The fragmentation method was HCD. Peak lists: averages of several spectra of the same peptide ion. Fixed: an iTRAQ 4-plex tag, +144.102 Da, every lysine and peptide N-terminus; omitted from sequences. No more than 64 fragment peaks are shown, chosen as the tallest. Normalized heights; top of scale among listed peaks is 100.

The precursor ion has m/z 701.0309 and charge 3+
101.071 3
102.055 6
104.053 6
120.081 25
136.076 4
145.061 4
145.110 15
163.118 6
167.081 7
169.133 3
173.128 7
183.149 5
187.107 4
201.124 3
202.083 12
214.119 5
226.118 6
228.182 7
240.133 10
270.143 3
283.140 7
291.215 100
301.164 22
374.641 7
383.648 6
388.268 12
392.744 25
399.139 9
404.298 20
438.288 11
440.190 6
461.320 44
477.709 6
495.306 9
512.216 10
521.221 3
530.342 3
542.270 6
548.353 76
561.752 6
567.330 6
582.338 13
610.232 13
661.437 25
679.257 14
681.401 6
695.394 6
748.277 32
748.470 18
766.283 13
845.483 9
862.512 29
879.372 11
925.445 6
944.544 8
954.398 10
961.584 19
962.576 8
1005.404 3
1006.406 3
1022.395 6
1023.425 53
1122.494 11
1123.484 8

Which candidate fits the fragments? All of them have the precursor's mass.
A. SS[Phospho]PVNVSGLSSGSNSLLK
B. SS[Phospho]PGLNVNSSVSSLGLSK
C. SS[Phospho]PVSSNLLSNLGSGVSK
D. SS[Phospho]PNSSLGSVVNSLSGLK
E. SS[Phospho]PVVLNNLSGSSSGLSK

D: SS[Phospho]PNSSLGSVVNSLSGLK. In terms of matched b and y ions, the counts are 4 for A, 5 for B, 2 for C, 11 for D and 3 for E.

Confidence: 90%
Competing matches: S[Phospho]SPNSSLGSVVNSLSGLK (confidence 5%)
What each peak is under the best match: 291.215 [y1], 548.353 [y4], 1023.425 [b9-H2O], 461.320 [y3], 862.512 [y7], 661.437 [y5], 301.164 [b2-H3PO4], 404.298 [y2], 961.584 [y8], 748.470 [y6], 145.110 [intact tag], 679.257 [b5-H2O], 610.232 [b4], 766.283 [b6-H2O], 202.083 [int NS], 1122.494 [b10-H2O], 879.372 [b7-H2O], 954.398 [b8], 845.483 [y7-NH3], 399.139 [b2], 944.544 [y8-NH3], 1123.484 [b10-NH3], 962.576 [y8+i], 173.128 [int SL-CO], 214.119 [int VN], 187.107 [int SV], 145.061 [int GS], 530.342 [y4-H2O], 201.124 [int SL]